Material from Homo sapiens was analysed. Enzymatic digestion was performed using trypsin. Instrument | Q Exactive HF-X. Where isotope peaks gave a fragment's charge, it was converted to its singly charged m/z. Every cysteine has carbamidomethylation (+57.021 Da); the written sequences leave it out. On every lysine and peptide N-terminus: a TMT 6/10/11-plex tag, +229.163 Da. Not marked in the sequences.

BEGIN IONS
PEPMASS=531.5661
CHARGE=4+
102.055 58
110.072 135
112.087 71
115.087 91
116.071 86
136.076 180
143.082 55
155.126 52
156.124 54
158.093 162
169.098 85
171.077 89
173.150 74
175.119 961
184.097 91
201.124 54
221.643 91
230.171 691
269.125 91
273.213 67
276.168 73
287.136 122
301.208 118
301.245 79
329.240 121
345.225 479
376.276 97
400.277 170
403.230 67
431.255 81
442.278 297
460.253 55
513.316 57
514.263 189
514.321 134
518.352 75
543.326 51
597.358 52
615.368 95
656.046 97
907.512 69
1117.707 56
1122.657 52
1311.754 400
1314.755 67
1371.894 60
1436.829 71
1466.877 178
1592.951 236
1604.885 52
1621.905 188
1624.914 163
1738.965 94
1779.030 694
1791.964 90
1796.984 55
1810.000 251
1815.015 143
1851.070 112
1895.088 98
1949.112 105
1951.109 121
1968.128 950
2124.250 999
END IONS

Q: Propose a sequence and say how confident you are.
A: ALQDKKYEDAVR [0.99]

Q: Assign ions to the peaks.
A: 102.055 -> E immonium, 112.087 -> R-NH3 immonium, 136.076 -> Y immonium, 158.093 -> y1-NH3, 175.119 -> y1, 230.171 -> whole tag, 273.213 -> a1, 301.208 -> b1, 345.225 -> y3, 460.253 -> y4, 1371.894 -> b6, 1466.877 -> y8, 1779.030 -> b9

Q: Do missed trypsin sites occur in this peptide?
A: Total missed: 2 (after K5 and K6).

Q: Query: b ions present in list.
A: b1, b6 and b9.

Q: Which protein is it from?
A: Superkiller complex protein 3 (SKIC3, Q6PGP7), residues 282 to 293.